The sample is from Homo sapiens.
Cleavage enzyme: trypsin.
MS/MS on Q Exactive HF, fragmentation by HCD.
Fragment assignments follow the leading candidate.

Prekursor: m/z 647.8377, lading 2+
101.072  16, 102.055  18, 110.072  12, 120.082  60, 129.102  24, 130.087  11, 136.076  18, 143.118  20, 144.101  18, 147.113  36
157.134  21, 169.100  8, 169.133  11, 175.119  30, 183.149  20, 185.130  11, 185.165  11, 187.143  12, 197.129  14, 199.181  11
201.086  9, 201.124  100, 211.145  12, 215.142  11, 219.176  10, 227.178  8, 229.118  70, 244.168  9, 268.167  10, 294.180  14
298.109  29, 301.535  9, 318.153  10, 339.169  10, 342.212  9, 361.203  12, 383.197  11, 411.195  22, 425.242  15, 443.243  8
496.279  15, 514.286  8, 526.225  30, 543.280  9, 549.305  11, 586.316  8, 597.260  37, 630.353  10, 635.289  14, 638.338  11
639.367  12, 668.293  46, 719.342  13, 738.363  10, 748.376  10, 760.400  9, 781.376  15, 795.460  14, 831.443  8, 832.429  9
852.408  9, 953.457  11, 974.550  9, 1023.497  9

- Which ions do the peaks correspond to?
  y1 +K = 147.113, y2 +C(+47.98) = 298.109, y3 +L = 411.195, y4 +D = 526.225, y5 +A = 597.260, y6 +A = 668.293, y7 +I = 781.376, y8 +A = 852.408, y9 +T = 953.457, b2 +DI = 229.118, b4 +LT = 443.243, b5 +A = 514.286, y1-H2O = 129.102, y1-NH3 = 130.087, b4-H2O = 425.242, b5-H2O = 496.279, a2 = 201.124, AI-CO internal = 157.134, AI internal = 185.130, IL-CO internal = 199.181, IL internal = 227.178

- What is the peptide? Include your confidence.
  DILTAIAADLC(+47.98)K (strong)